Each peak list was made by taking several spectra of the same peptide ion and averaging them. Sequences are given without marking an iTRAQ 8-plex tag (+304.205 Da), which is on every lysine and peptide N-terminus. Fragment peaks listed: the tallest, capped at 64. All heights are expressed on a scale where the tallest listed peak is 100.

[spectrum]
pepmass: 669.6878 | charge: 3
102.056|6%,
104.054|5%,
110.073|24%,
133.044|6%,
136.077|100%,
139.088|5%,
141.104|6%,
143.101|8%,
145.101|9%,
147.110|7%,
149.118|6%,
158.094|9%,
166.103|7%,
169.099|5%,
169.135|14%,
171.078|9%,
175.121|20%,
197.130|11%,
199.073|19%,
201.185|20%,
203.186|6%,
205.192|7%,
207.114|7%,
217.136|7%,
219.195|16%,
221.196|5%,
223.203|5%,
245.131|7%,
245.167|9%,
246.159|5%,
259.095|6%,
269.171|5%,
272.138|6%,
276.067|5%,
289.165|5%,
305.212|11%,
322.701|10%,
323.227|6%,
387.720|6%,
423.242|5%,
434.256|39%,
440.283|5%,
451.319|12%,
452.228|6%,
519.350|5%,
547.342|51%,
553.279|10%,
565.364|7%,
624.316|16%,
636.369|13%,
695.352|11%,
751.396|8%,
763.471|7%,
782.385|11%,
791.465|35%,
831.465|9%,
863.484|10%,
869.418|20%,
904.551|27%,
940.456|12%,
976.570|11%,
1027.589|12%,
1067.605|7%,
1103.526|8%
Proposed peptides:
  EIPFLYASSAATYGGR [99%]
PTMs: only the fixed ones | Molecular formula: C85[13C]7H139N22[15N]O27 | Theoretical neutral mass: 2006.0416 Da | From protein: ADP-L-glycero-D-manno-heptose-6-epimerase (hldD, P67910) | Organism: Escherichia coli
Peaks accounted for: 136.077 Y immonium, 547.342 b2, 434.256 b1, 791.465 b4, 904.551 b5, 175.121 y1, 869.418 y9, 624.316 y6, 940.456 y10, 695.352 y7, 782.385 y8, 305.212 intact tag, 553.279 y5, 158.094 y1-NH3, 1103.526 y11, 1067.605 b6, 245.131 int. PF, 217.136 int. PF-CO, 763.471 a4, 452.228 y4, 102.056 E immonium, 272.138 y3-NH3, 519.350 a2, 289.165 y3

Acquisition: The sample was sourced from Escherichia coli. Ion dissociation was performed by HCD.